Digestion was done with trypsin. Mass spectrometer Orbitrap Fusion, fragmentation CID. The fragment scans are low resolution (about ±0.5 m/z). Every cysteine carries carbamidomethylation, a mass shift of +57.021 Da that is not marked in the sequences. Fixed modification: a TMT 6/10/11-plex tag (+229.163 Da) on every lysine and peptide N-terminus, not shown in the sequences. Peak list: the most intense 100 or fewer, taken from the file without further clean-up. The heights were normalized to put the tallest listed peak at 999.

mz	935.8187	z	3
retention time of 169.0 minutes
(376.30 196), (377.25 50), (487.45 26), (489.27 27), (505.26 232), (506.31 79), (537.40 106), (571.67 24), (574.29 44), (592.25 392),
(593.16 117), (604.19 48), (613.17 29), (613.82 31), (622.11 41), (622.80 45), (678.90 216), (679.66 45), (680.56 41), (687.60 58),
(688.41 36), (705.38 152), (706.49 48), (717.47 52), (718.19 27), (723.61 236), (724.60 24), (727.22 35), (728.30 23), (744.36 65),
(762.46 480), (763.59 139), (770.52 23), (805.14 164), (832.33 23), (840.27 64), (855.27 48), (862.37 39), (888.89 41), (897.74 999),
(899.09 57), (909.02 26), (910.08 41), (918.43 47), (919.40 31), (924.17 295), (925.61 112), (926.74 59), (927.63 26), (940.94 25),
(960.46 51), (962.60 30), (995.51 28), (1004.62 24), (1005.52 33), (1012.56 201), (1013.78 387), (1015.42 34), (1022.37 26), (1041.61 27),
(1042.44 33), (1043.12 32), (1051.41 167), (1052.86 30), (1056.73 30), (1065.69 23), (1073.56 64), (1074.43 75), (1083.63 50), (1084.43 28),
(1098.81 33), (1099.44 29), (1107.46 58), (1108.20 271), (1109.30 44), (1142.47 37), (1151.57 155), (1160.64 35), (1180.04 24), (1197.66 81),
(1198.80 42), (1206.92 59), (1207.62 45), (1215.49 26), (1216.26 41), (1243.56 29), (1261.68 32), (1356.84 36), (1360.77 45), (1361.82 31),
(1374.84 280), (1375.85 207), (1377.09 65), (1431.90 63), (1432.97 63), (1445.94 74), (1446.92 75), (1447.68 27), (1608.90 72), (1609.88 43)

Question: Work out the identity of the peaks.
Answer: y1 = 376.30 | y3 = 592.25 | y4 = 705.38 | y5 = 762.46 | y6 = 925.61 | y7 = 1012.56 | y8 = 1083.63 | y9 = 1197.66 | y10 = 1360.77 | b4 = 717.47 | b5 = 832.33 | b6 = 960.46 | b7 = 1073.56 | b7++ = 537.40 | b8 = 1160.64 | b9 = 1261.68 | b10 = 1374.84 | b11++ = 723.61 | b12 = 1608.90 | b12++ = 805.14 | b14++ = 897.74 | b15++ = 940.94 | b17++ = 1051.41 | y7-NH3 = 995.51 | b10-H2O++ = 678.90 | b16-H2O++ = 1013.78 | b2 or y2 = 505.26 | y1 M+1 = 377.25 | y3 M+1 = 593.16 | y4 M+1 = 706.49 | y5 M+1 = 763.59 | y6 M+1 = 926.74 | y9 M+1 = 1198.80 | y10 M+1 = 1361.82 | b10 M+1 = 1375.85 | b12 M+1 = 1609.88

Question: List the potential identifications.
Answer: CDVLDQLSTIAYNASYGLSEK
Assignment confidence: 0.99